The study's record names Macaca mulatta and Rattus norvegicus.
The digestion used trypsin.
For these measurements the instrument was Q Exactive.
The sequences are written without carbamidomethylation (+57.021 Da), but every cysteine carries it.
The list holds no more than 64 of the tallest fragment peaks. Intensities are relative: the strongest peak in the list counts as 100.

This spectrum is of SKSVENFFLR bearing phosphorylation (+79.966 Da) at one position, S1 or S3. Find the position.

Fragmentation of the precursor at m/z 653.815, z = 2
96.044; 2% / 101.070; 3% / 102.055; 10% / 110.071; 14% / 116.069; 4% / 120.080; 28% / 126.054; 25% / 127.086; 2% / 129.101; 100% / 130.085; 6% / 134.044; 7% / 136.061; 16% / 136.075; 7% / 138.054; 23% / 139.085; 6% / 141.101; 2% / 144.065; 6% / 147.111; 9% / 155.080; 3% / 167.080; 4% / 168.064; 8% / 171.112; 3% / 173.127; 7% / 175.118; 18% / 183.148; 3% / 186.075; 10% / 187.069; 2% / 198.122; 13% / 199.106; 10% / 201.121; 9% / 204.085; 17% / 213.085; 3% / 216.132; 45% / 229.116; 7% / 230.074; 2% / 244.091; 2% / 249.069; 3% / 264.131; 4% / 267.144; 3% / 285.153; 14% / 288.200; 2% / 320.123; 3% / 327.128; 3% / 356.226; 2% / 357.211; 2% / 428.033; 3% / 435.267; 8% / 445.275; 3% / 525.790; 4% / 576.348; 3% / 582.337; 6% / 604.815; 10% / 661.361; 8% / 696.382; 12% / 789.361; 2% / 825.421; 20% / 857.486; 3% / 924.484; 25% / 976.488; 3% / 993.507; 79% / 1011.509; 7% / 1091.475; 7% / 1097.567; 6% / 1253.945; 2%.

The modification resides on S3; written in full, SKS(ph)VENFFLR. b2 at 216.132 and y8 at 1091.475: consistent with S3, not with S1.

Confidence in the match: confident
Annotation: 993.507 [y8-H3PO4], 216.132 [b2], 120.080 [F immonium], 924.484 [y7], 825.421 [y6], 175.118 [y1], 285.153 [b3-H3PO4], 198.122 [b2-H2O], 696.382 [y5], 102.055 [E immonium], 604.815 [parent-H3PO4++], 199.106 [b2-NH3], 201.121 [int(VE-CO)], 435.267 [y3], 229.116 [int(VE)], 1091.475 [y8], 582.337 [y4], 288.200 [y2], 244.091 [int(EN)]